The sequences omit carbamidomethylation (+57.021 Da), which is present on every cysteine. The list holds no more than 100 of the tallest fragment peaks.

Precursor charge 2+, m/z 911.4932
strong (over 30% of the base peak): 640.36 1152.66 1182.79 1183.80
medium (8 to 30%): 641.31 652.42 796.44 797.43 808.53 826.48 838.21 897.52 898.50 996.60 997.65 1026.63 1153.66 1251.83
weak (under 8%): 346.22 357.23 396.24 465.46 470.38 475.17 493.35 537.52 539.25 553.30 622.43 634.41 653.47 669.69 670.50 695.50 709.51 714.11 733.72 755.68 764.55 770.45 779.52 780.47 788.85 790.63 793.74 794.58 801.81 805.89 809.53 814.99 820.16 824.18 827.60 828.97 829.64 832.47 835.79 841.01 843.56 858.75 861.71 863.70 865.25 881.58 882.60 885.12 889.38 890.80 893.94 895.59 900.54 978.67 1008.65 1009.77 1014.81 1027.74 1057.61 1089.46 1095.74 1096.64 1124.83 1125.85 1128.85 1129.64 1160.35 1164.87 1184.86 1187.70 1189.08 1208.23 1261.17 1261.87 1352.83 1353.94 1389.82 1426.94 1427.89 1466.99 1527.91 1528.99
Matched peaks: 396.24: y3, 640.36: y5, 796.44: y6, 897.52: y7, 996.60: y8, 1095.74: y9, 1152.66: y10, 1251.83: y11, 1352.83: y12, 357.23: b4, 470.38: b5, 670.50: b7, 826.48: b9, 1026.63: b11, 1182.79: b12, 1426.94: b14, 1527.91: b15, 838.21: b16^2, 622.43: y5-18, 779.52: y6-17, 553.30: b6-18, 652.42: b7-18, 709.51: b8-18, 808.53: b9-18, 1008.65: b11-18, 1261.87: b13-18, 641.31: y5+i, 653.47: b7-18+i, 797.43: y6+i, 809.53: b9-18+i, 827.60: b9+i, 898.50: y7+i, 997.65: y8+i, 1009.77: b11-18+i, 1027.74: b11+i, 1096.64: y9+i, 1153.66: y10+i, 1183.80: b12+i, 1353.94: y12+i, 1427.89: b14+i, 1528.99: b15+i
Candidate sequences:
1. DLGALTVGVVTRPFTFE, probability 99%
Formula: C84H132N20O25; Share of listed intensity explained: 78%; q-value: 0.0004; From protein: Cell division protein FtsZ (ftsZ, P17865); Organism: Bacillus subtilis; Neutral mass: 1820.972 Da; Termini: one end was not made by the enzyme

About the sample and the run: The sample was prepared from Bacillus subtilis subsp. subtilis str. 168. Sample conditions: strain: 168 trp+; material: cells (intracellular proteins); extract: Lys-C digest; method: LTQ Orbitrap Elite, CID. The method of fragmentation was CID. The fragment scans are low resolution (about ±0.5 m/z).